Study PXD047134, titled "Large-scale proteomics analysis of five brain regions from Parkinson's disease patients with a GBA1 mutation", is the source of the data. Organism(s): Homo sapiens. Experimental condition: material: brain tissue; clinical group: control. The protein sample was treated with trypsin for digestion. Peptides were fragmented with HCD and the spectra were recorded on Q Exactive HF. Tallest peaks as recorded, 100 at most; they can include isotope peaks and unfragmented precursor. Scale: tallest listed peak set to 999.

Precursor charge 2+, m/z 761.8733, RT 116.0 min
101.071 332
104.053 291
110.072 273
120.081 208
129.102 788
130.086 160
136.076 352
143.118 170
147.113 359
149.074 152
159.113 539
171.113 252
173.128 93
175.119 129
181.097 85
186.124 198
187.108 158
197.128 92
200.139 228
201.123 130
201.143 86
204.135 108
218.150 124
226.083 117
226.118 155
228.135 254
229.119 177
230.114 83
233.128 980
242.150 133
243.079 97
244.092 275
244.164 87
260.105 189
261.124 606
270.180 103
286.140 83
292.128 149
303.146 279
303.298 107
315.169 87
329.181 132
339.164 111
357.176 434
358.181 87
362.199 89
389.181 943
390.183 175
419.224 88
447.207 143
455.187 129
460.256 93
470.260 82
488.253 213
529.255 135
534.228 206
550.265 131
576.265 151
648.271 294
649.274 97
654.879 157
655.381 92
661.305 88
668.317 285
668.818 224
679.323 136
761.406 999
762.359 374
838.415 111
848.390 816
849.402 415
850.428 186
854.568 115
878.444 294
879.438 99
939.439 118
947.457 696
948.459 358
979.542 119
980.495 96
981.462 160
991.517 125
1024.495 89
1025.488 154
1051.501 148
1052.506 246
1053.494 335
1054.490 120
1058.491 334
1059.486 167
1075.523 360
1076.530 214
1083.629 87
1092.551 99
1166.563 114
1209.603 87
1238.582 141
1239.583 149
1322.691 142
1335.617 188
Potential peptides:
1) QDLLNSYIENEGK [99%]
Calculated monoisotopic mass: 1521.7311 Da
Precursor error: +0.6 ppm
Share of listed intensity explained: 21%
Species: Homo sapiens
Peptide ends: one end was not made by the enzyme
Stretches of unproven order: Q1-D2, S6-I8, E9-E11
Ion assignments: 101.071 = a1 | 129.102 = y1-H2O | 130.086 = y1-NH3 | 136.076 = imm(Y) | 147.113 = y1 | 186.124 = y2-H2O | 187.108 = y2-NH3 | 204.135 = y2 | 226.083 = b2-H2O | 244.092 = b2 | 315.169 = y3-H2O | 329.181 = a3 | 339.164 = b3-H2O | 357.176 = b3 | 358.181 = b3+i | 470.260 = b4 | 576.265 = y5 | 939.439 = y8 | 1053.494 = y9 | 1054.490 = y9+i | 1166.563 = y10